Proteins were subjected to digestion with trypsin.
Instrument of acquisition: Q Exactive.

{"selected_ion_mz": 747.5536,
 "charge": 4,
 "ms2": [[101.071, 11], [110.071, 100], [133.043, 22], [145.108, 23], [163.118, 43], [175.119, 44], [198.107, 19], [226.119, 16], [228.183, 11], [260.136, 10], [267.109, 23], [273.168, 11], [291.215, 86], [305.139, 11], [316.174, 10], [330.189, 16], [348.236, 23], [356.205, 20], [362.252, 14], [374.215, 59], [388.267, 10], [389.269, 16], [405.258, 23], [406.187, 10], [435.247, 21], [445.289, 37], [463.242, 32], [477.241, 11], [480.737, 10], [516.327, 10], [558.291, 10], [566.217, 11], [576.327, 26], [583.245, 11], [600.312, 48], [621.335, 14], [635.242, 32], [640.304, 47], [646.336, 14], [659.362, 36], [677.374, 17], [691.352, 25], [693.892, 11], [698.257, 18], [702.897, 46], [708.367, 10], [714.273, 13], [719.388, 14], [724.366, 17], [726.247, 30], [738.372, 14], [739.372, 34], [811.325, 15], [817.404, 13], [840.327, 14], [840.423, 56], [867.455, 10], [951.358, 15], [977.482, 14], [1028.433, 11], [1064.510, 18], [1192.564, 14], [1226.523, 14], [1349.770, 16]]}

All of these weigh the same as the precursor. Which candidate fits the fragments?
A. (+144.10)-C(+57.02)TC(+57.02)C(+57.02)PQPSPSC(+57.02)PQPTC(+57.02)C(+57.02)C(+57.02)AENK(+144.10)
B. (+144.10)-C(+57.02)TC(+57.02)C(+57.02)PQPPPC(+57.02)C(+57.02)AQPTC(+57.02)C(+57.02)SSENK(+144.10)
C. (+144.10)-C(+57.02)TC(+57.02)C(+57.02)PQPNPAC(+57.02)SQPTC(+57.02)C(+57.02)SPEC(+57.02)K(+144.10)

(+144.10)-C(+57.02)TC(+57.02)C(+57.02)PQPPPC(+57.02)C(+57.02)AQPTC(+57.02)C(+57.02)SSENK(+144.10), candidate B.

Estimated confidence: 99%
Annotated peaks: 291.215 = y1, 405.258 = y2, 621.335 = y4, 708.367 = y5, 1028.433 = y7, 1226.523 = y9, 305.139 = b1, 406.187 = b2, 566.217 = b3, 726.247 = b4, 951.358 = b6, 698.257 = a4, 101.071 = Q immonium, 133.043 = C(cam) immonium, 145.108 = cleaved tag